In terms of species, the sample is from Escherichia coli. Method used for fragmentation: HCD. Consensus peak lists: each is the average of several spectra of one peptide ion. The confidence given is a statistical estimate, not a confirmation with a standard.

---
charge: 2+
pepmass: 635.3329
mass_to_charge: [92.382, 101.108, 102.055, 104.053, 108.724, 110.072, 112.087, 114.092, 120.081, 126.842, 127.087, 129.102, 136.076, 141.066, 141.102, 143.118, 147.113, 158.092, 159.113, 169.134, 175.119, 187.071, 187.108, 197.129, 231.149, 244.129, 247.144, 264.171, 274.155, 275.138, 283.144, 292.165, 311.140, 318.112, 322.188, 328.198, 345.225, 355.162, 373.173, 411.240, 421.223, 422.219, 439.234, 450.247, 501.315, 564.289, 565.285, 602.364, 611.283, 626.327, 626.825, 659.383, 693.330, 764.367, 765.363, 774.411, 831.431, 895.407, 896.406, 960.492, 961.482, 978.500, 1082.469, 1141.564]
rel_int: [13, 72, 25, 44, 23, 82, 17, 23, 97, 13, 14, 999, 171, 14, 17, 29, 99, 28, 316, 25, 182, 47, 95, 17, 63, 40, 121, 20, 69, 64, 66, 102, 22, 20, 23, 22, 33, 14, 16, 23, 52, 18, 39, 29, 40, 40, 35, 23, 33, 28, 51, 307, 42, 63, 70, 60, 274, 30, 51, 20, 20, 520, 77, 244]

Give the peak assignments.
a1 101.108 | imm R-NH3 112.087 | imm F 120.081 | imm Y 136.076 | y1-NH3 158.092 | y1 175.119 | a2 264.171 | b2-H2O 274.155 | b2-NH3 275.138 | internal YF-CO 283.144 | b2 292.165 | internal YF 311.140 | y3-NH3 328.198 | y3 345.225 | a3 411.240 | b3-H2O 421.223 | b3-H2O isotope 422.219 | b3 439.234 | y5 501.315 | y6 602.364 | b5 611.283 | p-H2O^2 626.327 | p-NH3^2 626.825 | y7 659.383 | y8 774.411 | y9 831.431 | y10-H2O 960.492 | y10-NH3 961.482 | y10 978.500 | y11 1141.564

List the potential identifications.
KYFGDGTGVGLR - very high

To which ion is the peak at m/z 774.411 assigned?
The ion at m/z 774.411 is y8, corresponding to the last 8 residues (DGTGVGLR), charge 1+.

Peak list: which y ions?
y1, y3, y5, y6, y7, y8, y9, y10 and y11.